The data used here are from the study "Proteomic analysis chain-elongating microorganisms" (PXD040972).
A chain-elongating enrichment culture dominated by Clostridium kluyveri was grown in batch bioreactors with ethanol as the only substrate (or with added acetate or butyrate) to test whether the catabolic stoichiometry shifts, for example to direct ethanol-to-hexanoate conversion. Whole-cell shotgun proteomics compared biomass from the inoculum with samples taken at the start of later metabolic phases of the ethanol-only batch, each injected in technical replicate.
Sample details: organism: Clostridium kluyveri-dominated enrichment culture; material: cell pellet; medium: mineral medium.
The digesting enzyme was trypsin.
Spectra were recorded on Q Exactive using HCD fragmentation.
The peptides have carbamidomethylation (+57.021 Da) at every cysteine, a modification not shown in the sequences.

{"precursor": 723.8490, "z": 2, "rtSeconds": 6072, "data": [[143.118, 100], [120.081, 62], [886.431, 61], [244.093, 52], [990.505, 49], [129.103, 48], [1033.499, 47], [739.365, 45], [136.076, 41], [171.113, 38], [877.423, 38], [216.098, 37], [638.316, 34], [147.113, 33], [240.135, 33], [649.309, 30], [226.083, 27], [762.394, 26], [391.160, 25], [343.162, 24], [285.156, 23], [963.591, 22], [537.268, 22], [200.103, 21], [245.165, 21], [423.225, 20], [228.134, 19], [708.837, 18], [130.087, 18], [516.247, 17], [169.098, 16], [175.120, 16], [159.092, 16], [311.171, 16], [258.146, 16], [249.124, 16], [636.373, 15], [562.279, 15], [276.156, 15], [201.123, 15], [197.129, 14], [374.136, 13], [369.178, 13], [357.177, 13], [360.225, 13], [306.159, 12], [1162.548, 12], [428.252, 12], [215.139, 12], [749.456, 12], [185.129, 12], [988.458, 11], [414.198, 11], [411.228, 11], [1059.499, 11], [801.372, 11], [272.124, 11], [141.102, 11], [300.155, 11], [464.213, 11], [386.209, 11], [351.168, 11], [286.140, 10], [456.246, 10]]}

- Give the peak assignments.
  147.113 = y1 +K | 276.156 = y2 +E | 423.225 = y3 +F | 537.268 = y4 +N | 638.316 = y5 +T | 739.365 = y6 +T | 886.431 = y7 +F | 1033.499 = y8 +F | 1162.548 = y9 +E | 171.113 = b2 +GL | 285.156 = b3 +N | 414.198 = b4 +E | 129.103 = y1-H2O | 130.087 = y1-NH3 | 258.146 = y2-H2O | 143.118 = a2 | 357.177 = internal LNE | 391.160 = internal NEF | 464.213 = internal FTTN | 120.081 = imm. F

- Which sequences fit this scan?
  1) GLNEFFTTNFEK	0.99
Probable co-eluting peptide: AQDGITIIYLNVK [z=2] - 200.103 = b2 | 360.225 = y3 | 636.373 = y5 | 749.456 = y6 | 963.591 = y8